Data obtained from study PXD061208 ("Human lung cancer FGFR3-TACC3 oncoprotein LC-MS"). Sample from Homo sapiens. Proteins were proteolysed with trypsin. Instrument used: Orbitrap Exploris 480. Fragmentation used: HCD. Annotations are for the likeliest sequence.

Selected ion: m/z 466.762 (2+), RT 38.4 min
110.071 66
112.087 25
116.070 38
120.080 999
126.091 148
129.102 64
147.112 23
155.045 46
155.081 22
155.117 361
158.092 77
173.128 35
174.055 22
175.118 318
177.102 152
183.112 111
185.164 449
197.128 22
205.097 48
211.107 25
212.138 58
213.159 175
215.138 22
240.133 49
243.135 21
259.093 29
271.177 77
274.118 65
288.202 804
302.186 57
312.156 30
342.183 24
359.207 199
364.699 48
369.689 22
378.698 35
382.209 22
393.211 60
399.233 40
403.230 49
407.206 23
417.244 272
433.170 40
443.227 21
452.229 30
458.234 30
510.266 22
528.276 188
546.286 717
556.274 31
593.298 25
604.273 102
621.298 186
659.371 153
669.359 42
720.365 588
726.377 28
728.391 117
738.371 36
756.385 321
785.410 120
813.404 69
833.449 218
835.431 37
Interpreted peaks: [(112.09, "immonium R-17"), (158.09, "y_1-17"), (175.12, "y_1"), (185.16, "a_2"), (213.16, "b_2"), (271.18, "y_2-17"), (288.20, "y_2"), (403.23, "y_3"), (433.17, "internal-VW[Dioxidation]D"), (604.27, "y_4-17"), (621.30, "y_4"), (720.37, "y_5"), (833.45, "y_6")]
Peptide call: VLVW[Dioxidation]DLR (prob. 90%)
Calculated mass: 931.5127 Da
Matched intensity: 37%
Backbone bonds with an ion: 6 of 6
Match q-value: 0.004
From protein: Mitotic checkpoint protein BUB3 (BUB3, O43684)
Order not shown by the fragments: none